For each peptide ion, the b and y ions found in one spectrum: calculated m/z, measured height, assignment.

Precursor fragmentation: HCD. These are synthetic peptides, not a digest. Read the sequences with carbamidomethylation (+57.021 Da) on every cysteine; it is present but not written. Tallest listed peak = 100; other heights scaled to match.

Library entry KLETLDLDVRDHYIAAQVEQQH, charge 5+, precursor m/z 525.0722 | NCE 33
156.077	100	y1
206.601	2	y3 2+
242.186	5	b2
284.135	12	y2
320.656	4	y5 2+
371.229	4	b3
412.194	19	y3
464.753	1	b8 2+
472.277	7	b4
479.256	12	b12 3+
533.611	41	b13 3+
541.237	33	y4
571.305	29	b14 3+
585.361	2	b5
594.984	55	b15 3+
618.663	13	b16 3+
640.305	11	y5
641.322	4	y16 3+
649.851	3	b11 2+
661.350	7	b17 3+
700.388	7	b6
718.381	51	b12 2+
799.912	39	b13 2+
856.454	12	b14 2+
891.973	12	b15 2+
927.491	13	b16 2+
928.499	15	b8
991.521	4	b17 2+

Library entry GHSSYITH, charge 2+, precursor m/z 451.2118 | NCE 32
156.077	11	y1
195.088	100	b2
257.124	3	y2
282.120	14	b3
369.152	3	b4
370.208	17	y3
422.701	5	y7 2+
532.215	6	b5
620.304	13	y5
707.336	42	y6

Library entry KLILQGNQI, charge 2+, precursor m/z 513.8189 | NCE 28
132.102	41	y1
242.186	22	b2
260.160	23	y2
298.710	7	b5 2+
327.221	3	b6 2+
355.270	100	b3
374.203	5	y3
384.242	32	b7 2+
431.225	12	y4
448.272	57	b8 2+
468.354	79	b4
559.283	19	y5
596.413	71	b5
653.434	19	b6
672.367	21	y6
767.477	50	b7
895.536	58	b8

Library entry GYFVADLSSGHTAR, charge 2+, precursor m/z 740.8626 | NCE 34
175.119	8	y1
221.092	42	b2
246.156	5	y2
347.204	7	y3
358.178	3	y7 2+
368.160	72	b3
414.720	4	y8 2+
467.229	9	b4
472.233	4	y9 2+
484.263	6	y4
507.752	9	y10 2+
538.266	2	b5
541.284	12	y5
557.286	6	y11 2+
628.316	22	y6
630.820	4	y12 2+
653.293	2	b6
715.348	55	y7
828.432	47	y8
943.459	53	y9
997.463	4	b10
1014.496	100	y10
1113.565	29	y11
1260.633	6	y12

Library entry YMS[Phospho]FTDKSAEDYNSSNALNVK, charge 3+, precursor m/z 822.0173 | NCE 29
147.113	37	y1
246.181	16	y2
295.111	28	b2
360.224	40	y3
462.109	11	b3
473.308	21	y4
544.345	29	y5
658.388	39	y6
678.247	28	b11 2+
745.420	68	y7
832.452	100	y8
928.437	21	y17 2+
946.495	85	y9
1085.470	24	y19 2+
1109.559	20	y10
1224.585	14	y11
1355.486	18	b11